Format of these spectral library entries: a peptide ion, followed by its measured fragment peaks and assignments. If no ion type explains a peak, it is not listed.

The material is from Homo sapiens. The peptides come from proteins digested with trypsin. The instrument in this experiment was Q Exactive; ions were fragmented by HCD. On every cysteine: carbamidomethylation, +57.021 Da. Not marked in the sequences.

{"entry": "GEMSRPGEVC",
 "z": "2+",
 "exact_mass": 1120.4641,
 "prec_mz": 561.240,
 "x": [84.05,102.06,104.05,112.09,129.11,133.04,159.08,179.05,187.07,278.12,284.12,375.18,383.19,543.23,552.23,658.30,717.33,804.37,816.37,844.36,935.41],
 "rel": [15,15,26,63,5,34,37,100,29,12,17,6,9,4,10,12,5,19,16,35,15],
 "ann": ["Imm-E-H2O","Imm-E","Imm-M","Imm-R-NH3","Imm-R","Imm-C(cam)","a2","y1","b2","y2","int(PGE)","int(MSR)","int(PGEV)","b5-H2O","parent-H2O++","b6","y6","y7","a8","b8","y8"]}
Est. probability: 99%

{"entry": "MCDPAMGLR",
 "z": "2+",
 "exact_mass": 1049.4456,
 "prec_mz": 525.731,
 "x": [86.10,88.04,104.05,112.09,133.04,141.10,143.12,158.09,169.10,171.11,175.12,213.09,248.07,264.08,276.06,284.13,292.08,300.14,322.68,328.20,345.22,407.10,459.24,476.27,547.30,627.33,644.36,759.38,919.41],
 "rel": [80,4,87,6,19,6,6,9,10,6,55,2,3,6,17,4,9,3,7,3,6,4,4,9,9,5,100,10,4],
 "ann": ["Imm-L/I","Imm-D","Imm-M","Imm-R-NH3","Imm-C(cam)","int(PA-CO)","int(GL-CO)","y1-NH3","int(PA)","int(GL)","y1","int(DP)","int(CD-CO)","a2","int(CD)","int(DPA)","b2","int(PAM)","y6++","y3-NH3","y3","b3","y4-NH3","y4","y5","y6-NH3","y6","y7","y8"]}
Est. probability: 99%

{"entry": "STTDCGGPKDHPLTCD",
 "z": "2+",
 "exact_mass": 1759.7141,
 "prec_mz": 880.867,
 "x": [133.04,161.09,171.08,183.15,189.09,211.14,215.14,217.08,218.06,226.15,234.09,235.12,253.09,262.09,272.12,276.07,294.07,294.18,312.19,377.11,387.15,395.12,405.16,472.22,478.24,508.21,578.74,587.25,605.26,627.27,678.79,683.81,724.31,734.32,742.32,778.31,786.83,857.34,1001.40,1019.41,1082.50,1128.48,1138.47,1139.52,1156.47,1178.51,1196.54,1366.60,1471.61,1572.64],
 "rel": [23,34,28,48,61,37,5,8,6,20,8,15,23,100,31,27,93,26,39,16,14,66,18,15,18,5,24,26,99,22,5,6,29,7,8,5,5,7,19,36,22,29,14,23,91,7,32,18,7,5],
 "ann": ["Imm-C(cam)","a2","b2-H2O","int(PL-CO)","b2","int(PL)","int(LT)","int(TD)","int(CG)","int(PK)","int(TC-CO)","int(HP)","int(DH)","int(TC)","b3-H2O","y2-H2O","y2","int(PLT-H2O)","int(PLT)","y3-H2O","b4-H2O","y3","b4","int(PLTC)","int(PKDH)","y4","b11++","y5-H2O","y5","b12++","y12++","b13++","y6-H2O","b14++","y6","y14-NH3++","y14++","y7","b10-H2O","b10","y9","a11","b11-H2O","y10","b11","y11-H2O","y11","b13","y13","y14"]}
Est. probability: 99%